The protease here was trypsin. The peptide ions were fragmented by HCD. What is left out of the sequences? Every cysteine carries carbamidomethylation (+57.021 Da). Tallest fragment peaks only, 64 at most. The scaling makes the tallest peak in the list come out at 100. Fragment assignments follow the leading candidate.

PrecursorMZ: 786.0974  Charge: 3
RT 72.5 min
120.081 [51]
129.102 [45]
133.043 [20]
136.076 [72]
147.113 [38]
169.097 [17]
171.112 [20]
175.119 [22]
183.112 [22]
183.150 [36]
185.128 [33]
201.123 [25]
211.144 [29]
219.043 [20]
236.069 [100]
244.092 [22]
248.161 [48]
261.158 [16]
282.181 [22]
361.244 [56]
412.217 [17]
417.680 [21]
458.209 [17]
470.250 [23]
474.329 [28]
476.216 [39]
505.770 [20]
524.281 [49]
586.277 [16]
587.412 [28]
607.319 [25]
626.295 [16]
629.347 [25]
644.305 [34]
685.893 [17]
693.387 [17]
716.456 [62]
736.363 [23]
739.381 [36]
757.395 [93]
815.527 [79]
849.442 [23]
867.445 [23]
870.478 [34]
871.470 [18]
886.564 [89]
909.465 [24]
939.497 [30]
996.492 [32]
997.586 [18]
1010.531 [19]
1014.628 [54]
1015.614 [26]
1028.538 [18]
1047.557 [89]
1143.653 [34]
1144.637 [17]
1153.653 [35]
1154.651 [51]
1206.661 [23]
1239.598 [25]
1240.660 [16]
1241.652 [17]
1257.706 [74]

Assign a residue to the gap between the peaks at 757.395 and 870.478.
Observed 113.083, residue mass 113.084, matched to leucine or isoleucine (L/I).

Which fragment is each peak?
- 147.113: y1 +K
- 248.161: y2 +T
- 361.244: y3 +L
- 474.329: y4 +L
- 587.412: y5 +L
- 716.456: y6 +E
- 815.527: y7 +V
- 886.564: y8 +A
- 1014.628: y9 +Q
- 1143.653: y10 +E
- 1257.706: y11 +N
- 629.347: y11(2+)
- 171.112: b2 +IG
- 476.216: b5 +GTM[Oxidation]
- 644.305: b7 +PA
- 757.395: b8 +I
- 870.478: b9 +L
- 1028.538: b11 +SA
- 129.102: y1-18
- 997.586: y9-17
- 1240.660: y11-17
- 412.217: b5-64
- 458.209: b5-18
- 626.295: b7-18
- 739.381: b8-18
- 939.497: b10-18
- 1010.531: b11-18
- 169.097: PA internal
- 183.112: LS-18 internal
- 185.128: AI internal
- 201.123: LS internal
- 244.092: NE internal
- 282.181: PAI internal

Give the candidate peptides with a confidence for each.
- IGGTM[Oxidation]PAILSAANEQAVELLLTK (near certain)